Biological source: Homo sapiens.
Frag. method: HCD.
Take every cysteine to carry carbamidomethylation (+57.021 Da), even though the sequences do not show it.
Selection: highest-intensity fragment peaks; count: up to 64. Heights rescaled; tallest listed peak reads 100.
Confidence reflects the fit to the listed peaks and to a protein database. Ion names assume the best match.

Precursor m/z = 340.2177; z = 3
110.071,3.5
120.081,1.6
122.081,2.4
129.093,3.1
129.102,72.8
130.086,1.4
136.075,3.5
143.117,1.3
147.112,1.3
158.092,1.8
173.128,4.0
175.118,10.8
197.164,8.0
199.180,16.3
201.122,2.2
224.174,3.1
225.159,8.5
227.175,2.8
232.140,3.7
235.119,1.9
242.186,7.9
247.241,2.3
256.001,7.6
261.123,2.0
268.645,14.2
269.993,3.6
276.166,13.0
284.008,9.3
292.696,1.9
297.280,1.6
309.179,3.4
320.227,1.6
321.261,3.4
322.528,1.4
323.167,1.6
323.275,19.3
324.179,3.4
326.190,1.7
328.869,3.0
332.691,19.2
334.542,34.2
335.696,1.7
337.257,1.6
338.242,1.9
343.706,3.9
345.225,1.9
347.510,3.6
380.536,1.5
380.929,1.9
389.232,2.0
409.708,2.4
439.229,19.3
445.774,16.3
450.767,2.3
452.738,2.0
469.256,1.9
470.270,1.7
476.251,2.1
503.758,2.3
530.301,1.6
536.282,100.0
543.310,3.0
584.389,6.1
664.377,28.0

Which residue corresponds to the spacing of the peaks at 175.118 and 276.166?
The distance between the peaks is 101.048, which fits the residue mass of threonine (T), 101.048.

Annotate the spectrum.
136.075 is imm. Y; 158.092 is y1-17; 175.118 is y1; 199.180 is internal LI-28; 224.174 is b2-18; 225.159 is b2-17; 227.175 is internal LI; 242.186 is b2; 261.123 is internal PY; 268.645 is y4^2; 276.166 is y2; 324.179 is y5-17^2; 332.691 is y5^2; 334.542 is precursor-17^3; 337.257 is b3-18; 338.242 is b3-17; 389.232 is y6^2; 439.229 is y3; 445.774 is y7^2; 536.282 is y4; 664.377 is y5

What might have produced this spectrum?
- KLIKPYTR (prob. 99%)